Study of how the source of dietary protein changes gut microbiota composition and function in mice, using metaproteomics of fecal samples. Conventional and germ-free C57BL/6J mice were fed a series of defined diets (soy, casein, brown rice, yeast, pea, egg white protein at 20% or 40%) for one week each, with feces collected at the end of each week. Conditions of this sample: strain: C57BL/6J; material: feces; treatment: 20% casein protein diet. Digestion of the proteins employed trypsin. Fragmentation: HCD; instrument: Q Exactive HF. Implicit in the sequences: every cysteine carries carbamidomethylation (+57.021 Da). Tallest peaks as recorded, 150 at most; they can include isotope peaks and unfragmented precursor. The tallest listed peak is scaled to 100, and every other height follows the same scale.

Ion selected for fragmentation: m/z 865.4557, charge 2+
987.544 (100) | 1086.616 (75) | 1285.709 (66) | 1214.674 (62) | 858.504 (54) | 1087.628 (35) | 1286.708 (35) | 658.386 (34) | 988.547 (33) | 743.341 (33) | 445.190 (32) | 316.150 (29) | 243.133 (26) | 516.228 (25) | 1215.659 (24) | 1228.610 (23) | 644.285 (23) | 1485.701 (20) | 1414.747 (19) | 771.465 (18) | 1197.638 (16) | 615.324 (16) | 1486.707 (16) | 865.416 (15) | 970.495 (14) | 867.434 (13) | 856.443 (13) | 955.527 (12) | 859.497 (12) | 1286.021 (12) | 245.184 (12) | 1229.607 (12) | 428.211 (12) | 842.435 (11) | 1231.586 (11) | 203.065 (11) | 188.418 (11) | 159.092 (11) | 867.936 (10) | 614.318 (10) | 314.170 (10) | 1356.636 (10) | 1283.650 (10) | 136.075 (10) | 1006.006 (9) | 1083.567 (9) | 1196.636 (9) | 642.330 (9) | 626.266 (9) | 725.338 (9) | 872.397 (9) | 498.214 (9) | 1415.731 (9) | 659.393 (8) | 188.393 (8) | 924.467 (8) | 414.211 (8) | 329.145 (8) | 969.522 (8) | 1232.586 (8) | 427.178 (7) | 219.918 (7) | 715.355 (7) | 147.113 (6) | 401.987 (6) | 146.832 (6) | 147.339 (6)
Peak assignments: 987.544 = y8 | 1086.616 = y9 | 1285.709 = y11 | 1214.674 = y10 | 858.504 = y7 | 1087.628 = y9 M+1 | 1286.708 = y11 M+1 | 658.386 = y5 | 988.547 = y8 M+1 | 445.190 = b4 | 316.150 = b3 | 243.133 = int(LE) | 516.228 = b5 | 1228.610 = b11 | 644.285 = b6 | 1485.701 = b13 | 1414.747 = y12 | 771.465 = y6 | 1197.638 = y10-NH3 | 1486.707 = b13 M+1 | 856.443 = p-H2O++ | 245.184 = y2 | 1229.607 = b11 M+1 | 428.211 = int(EAQV) | 203.065 = b2 | 314.170 = int(LEA) | 626.266 = b6-H2O | 725.338 = b7-H2O | 872.397 = b8 | 498.214 = b5-H2O | 659.393 = y5 M+1 | 414.211 = int(RQE) | 329.145 = int(EAQ) | 969.522 = y8-H2O | 427.178 = b4-H2O
Potential peptides:
1) SDLEAQVESLRQELL, probability 99%
Mods: none; Precursor error: +4.3 ppm; Matched intensity: 72%; Backbone bonds with an ion: 11 of 14; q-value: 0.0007; Protein match: Keratin, type I cuticular Ha3-II (Krt33b, Q61897); Neutral mass: 1728.897 Da; Cleavage: one end was not made by the enzyme